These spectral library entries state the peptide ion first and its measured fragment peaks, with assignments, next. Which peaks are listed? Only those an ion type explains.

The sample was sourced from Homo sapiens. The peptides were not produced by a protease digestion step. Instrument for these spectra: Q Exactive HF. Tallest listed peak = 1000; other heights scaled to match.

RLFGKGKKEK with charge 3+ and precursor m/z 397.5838
101.108, 13 [immonium K]
112.087, 11 [immonium R-NH3]
120.081, 49 [immonium F]
129.103, 846 [y1-H2O]
130.087, 77 [y1-NH3]
147.113, 91 [y1]
242.198, 26 [a2]
253.167, 20 [b2-NH3]
258.145, 58 [y2-H2O]
270.193, 81 [b2]
276.156, 60 [y2]
314.220, 33 [internal-KGK]
321.690, 11 [b6-NH3²⁺]
386.241, 51 [y3-H2O]
389.267, 62 [a3]
404.251, 81 [y3]
417.262, 90 [b3]
443.263, 68 [internal-GKKE]
446.289, 96 [a4]
457.256, 10 [b4-NH3]
474.284, 265 [b4]
508.823, 11 [y9-H2O²⁺]
532.348, 24 [y4]
571.358, 81 [y5-H2O]
572.342, 15 [y5-NH3]
585.353, 34 [b5-NH3]
589.369, 310 [y5]
602.379, 138 [b5]
641.390, 45 [b6-H2O]
659.401, 73 [b6]
700.437, 25 [y6-NH3]
770.470, 17 [b7-NH3]
774.486, 35 [y7]
787.497, 223 [b7]
897.581, 42 [b8-H2O]
915.591, 163 [b8]
1026.623, 162 [b9-H2O]
1044.635, 154 [b9]
1190.740, 1000 [precursor]
Confidence: very strong

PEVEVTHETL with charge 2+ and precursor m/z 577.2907
102.055, 11 [immonium E]
110.072, 48 [immonium H]
132.102, 36 [y1]
199.108, 282 [a2]
201.124, 18 [internal-VT]
227.103, 536 [b2]
229.119, 19 [internal-EV]
231.098, 20 [internal-ET]
233.150, 98 [y2]
239.115, 27 [internal-TH]
267.110, 24 [internal-HE]
326.172, 144 [b3]
344.182, 23 [y3-H2O]
368.158, 46 [internal-THE]
452.216, 21 [b8-H2O²⁺]
455.215, 91 [b4]
467.226, 36 [internal-EVTH]
469.206, 19 [internal-THET]
481.241, 17 [y4-H2O]
499.253, 123 [y4]
526.289, 20 [a5]
554.284, 48 [b5]
600.300, 168 [y5]
637.321, 36 [b6-H2O]
655.332, 56 [b6]
681.358, 18 [y6-H2O]
699.369, 109 [y6]
764.398, 95 [a7]
774.381, 78 [b7-H2O]
792.389, 243 [b7]
810.402, 71 [y7-H2O]
828.412, 277 [y7]
893.436, 151 [a8]
903.422, 14 [b8-H2O]
909.470, 104 [y8-H2O]
921.434, 700 [b8]
927.481, 660 [y8]
994.488, 36 [a9]
1004.471, 161 [b9-H2O]
1022.483, 435 [b9]
1038.511, 106 [y9-H2O]
1056.523, 347 [y9]
1153.576, 1000 [precursor]
Confidence: very strong